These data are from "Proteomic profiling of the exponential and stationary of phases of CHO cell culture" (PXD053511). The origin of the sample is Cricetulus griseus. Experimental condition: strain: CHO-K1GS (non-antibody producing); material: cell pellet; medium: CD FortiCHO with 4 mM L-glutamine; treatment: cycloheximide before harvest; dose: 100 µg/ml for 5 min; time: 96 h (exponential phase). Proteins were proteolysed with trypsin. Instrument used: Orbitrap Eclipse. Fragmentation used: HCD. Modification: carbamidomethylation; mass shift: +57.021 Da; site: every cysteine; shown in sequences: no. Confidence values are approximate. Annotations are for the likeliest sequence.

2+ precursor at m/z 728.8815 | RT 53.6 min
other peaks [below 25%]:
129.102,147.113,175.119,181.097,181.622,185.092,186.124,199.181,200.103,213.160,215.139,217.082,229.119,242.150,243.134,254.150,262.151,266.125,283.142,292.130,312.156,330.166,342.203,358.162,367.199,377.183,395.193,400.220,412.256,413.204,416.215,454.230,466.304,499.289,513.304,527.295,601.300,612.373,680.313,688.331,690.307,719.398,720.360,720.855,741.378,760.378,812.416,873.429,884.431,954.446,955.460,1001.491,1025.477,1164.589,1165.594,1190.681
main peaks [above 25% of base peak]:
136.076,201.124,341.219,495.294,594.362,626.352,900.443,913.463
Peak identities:
147.113 y1
626.352 y6
741.378 y7
812.416 y8
913.463 y9
229.119 b2
330.166 b3
129.102 y1-H2O
312.156 b3-H2O
413.204 b4-H2O
201.124 a2
Candidate sequences:
  EVTTLTADPPDGIK 99%
Mods: none | Chemical formula: C63H105N15O24 | Error: +1.9 ppm | Share of listed intensity explained: 25% | Bond coverage: 7 of 13 | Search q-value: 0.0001 | Observed mass: 1455.748 Da